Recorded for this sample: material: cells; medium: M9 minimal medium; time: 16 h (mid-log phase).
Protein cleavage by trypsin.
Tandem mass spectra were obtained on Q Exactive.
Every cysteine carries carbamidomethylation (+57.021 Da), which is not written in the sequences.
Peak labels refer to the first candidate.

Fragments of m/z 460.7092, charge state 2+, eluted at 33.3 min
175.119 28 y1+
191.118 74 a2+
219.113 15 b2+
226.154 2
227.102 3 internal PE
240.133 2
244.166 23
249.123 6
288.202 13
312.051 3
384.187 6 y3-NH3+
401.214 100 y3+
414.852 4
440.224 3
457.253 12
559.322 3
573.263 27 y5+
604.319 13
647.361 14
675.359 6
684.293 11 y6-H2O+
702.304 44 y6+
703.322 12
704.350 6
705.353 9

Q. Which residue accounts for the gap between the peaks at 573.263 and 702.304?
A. Observed 129.041, residue mass 129.043, matched to glutamate (E).

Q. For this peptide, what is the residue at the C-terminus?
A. Arginine, R.

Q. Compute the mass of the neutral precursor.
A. A neutral mass of 919.404 Da follows from (m/z − 1.00728) × 2.

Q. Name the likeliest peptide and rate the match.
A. AFEGDPER [99%]